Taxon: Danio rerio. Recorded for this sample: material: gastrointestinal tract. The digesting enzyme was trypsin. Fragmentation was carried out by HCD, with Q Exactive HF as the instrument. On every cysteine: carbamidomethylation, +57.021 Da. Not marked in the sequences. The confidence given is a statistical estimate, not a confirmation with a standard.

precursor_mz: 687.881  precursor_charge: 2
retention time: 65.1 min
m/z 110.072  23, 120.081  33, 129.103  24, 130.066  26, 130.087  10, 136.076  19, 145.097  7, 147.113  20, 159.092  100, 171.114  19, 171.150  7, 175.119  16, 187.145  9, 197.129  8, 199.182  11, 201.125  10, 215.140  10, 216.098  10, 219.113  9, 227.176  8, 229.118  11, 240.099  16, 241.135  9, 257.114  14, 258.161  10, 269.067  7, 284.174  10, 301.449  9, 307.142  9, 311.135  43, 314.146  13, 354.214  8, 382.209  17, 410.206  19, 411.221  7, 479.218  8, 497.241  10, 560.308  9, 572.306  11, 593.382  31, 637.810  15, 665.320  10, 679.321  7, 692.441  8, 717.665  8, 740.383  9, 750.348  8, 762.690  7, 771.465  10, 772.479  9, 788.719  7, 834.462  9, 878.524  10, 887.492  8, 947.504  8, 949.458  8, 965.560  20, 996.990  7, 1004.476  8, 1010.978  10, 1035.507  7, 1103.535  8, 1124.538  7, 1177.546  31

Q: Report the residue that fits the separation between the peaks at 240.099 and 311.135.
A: The difference is 71.036, which corresponds to alanine (A), residue mass 71.037.

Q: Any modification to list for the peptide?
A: Yes (cyclisation to pyroglutamate on the N-terminus).

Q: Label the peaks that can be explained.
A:
- 147.113: y1 +K
- 284.174: y2 +H
- 593.382: y5 +PLV
- 692.441: y6 +V
- 878.524: y7 +W
- 965.560: y8 +S
- 240.099: b2 +(pyro)-QQ
- 311.135: b3 +A
- 410.206: b4 +V
- 497.241: b5 +S
- 129.103: y1-H2O
- 130.087: y1-NH3
- 479.218: b5-H2O
- 382.209: a4
- 110.072: imm. H
- 159.092: imm. W

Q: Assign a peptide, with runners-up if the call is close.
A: (pyro)-QQAVSWVPLVHK
Confidence in the match: 0.99

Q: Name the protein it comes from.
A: Secreted frizzled-related protein 1 (sfrp1b, A3KNP6), residues 76 to 87.

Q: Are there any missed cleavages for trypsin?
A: No missed sites.

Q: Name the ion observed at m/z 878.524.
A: That peak, m/z 878.524, is y7: the last 7 residues (WVPLVHK), charge 1+.